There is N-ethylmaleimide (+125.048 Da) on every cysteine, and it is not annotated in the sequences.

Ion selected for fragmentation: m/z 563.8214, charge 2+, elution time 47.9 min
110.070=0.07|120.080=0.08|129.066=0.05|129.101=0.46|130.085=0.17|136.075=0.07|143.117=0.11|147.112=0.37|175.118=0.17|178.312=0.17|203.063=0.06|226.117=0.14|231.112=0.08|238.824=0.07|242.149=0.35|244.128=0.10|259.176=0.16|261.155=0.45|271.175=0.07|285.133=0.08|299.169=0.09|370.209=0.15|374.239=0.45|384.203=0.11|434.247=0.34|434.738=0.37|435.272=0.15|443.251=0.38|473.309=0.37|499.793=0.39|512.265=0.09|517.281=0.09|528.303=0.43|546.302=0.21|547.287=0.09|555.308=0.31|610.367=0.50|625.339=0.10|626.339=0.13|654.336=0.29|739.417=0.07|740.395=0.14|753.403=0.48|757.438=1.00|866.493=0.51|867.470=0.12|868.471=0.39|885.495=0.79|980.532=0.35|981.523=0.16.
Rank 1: AGIQFHVLNK
Certainty: 0.99
Modifications: none; Elemental formula: C52H83N15O13; Theoretical neutral mass: 1125.6295 Da; Mass error: -1.1 ppm; Explained intensity: 80%; Backbone bonds with an ion: 9 of 9; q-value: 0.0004; Neutral mass: 1125.628 Da; Stretches of unproven order: none
Marked peaks:
110.070=0.07 <imm(H)>|120.080=0.08 <imm(F)>|129.066=0.05 <b2>|129.101=0.46 <y1-H2O>|130.085=0.17 <y1-NH3>|136.075=0.07 <?>|143.117=0.11 <?>|147.112=0.37 <y1>|175.118=0.17 <?>|178.312=0.17 <?>|203.063=0.06 <?>|226.117=0.14 <?>|231.112=0.08 <?>|238.824=0.07 <?>|242.149=0.35 <b3>|244.128=0.10 <y2-NH3>|259.176=0.16 <?>|261.155=0.45 <y2>|271.175=0.07 <?>|285.133=0.08 <int. FH>|299.169=0.09 <int. GIQ>|370.209=0.15 <b4>|374.239=0.45 <y3>|384.203=0.11 <int. FHV>|434.247=0.34 <?>|434.738=0.37 <y7-NH3^2>|435.272=0.15 <?>|443.251=0.38 <y7^2>|473.309=0.37 <y4>|499.793=0.39 <y8^2>|512.265=0.09 <int. QFHV>|517.281=0.09 <b5>|528.303=0.43 <y9^2>|546.302=0.21 <?>|547.287=0.09 <?>|555.308=0.31 <parent-NH3^2>|610.367=0.50 <y5>|625.339=0.10 <?>|626.339=0.13 <a6>|654.336=0.29 <b6>|739.417=0.07 <?>|740.395=0.14 <?>|753.403=0.48 <b7>|757.438=1.00 <y6>|866.493=0.51 <b8>|867.470=0.12 <?>|868.471=0.39 <y7-NH3>|885.495=0.79 <y7>|980.532=0.35 <b9>|981.523=0.16 <?>.

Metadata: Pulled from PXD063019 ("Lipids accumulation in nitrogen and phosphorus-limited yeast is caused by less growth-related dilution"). The study's record names Yarrowia lipolytica and Rhodotorula toruloides. Sample details: strain: IFO0880; material: cells; method: label-free data-dependent acquisition, Orbitrap Fusion Lumos. Enzyme used for proteolysis: trypsin. For these spectra the fragmentation method was HCD.